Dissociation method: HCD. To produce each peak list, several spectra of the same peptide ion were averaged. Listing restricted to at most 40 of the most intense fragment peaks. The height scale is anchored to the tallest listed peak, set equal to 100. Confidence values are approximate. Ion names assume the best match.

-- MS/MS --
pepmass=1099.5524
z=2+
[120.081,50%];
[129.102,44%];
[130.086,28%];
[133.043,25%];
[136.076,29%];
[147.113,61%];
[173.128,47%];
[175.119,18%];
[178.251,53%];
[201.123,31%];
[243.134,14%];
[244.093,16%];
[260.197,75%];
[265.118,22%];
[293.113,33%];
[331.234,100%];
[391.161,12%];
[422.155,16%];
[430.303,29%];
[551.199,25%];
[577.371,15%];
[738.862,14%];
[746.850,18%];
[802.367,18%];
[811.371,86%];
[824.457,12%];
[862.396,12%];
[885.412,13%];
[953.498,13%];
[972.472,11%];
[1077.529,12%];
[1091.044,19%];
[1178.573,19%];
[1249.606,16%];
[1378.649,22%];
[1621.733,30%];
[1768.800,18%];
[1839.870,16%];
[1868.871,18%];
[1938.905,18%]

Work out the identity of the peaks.
120.08 = Imm-F | 129.10 = y1-H2O | 130.09 = y1-NH3 | 136.08 = Imm-Y | 147.11 = y1 | 173.13 = int. SL-CO | 201.12 = int. SL | 244.09 = int. EN | 260.20 = y2 | 265.12 = a2 | 293.11 = b2 | 331.23 = y3 | 391.16 = int. NEF | 422.16 = b3 | 430.30 = y4 | 551.20 = b4 | 577.37 = y5 | 746.85 = b13^2 | 802.37 = b14-H2O^2 | 811.37 = b14^2 | 824.46 = y15^2 | 953.50 = y17^2 | 1077.53 = b9 | 1091.04 = p-NH3^2 | 1178.57 = b10 | 1249.61 = b11 | 1378.65 = b12 | 1621.73 = b14 | 1768.80 = b15 | 1938.91 = b17

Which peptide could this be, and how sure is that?
YEEEVSLRATAENEFVALK - almost certain